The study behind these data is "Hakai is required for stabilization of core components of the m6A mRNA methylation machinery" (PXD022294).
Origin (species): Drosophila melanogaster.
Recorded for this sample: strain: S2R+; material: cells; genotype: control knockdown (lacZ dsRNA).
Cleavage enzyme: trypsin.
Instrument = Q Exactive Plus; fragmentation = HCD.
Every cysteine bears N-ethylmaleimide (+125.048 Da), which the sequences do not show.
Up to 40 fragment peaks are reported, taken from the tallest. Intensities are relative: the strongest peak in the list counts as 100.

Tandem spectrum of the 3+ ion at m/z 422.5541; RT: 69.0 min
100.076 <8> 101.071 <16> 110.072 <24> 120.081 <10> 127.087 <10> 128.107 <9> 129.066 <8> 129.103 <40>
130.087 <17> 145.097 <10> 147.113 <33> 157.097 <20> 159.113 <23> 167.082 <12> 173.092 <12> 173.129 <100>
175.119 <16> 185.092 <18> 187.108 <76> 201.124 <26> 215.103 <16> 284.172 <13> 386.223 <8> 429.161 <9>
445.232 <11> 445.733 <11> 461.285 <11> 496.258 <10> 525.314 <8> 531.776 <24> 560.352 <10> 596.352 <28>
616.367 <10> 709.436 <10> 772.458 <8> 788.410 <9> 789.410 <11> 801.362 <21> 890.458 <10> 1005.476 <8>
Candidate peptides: {"(+42.01)-AAEDQLAQIHK": "good, 85%"}
Precursor mass error: -0.5 ppm | Intensity explained: 34% | Cleavages seen: 7 of 10 | Source protein: GH01576p (msk, Q86NK4) | Protein positions: 23-33 | Residues the ladder does not order: A1-A2, E3-D4, Q8-I9
Marked peaks:
y1 147.11
y2 284.17
y4 525.31
y5 596.35
y6 709.44
b2 185.09
b4 429.16
y1-H2O 129.10
y1-NH3 130.09
b2-H2O 167.08
a2 157.10
imm(Q) 101.07
imm(H) 110.07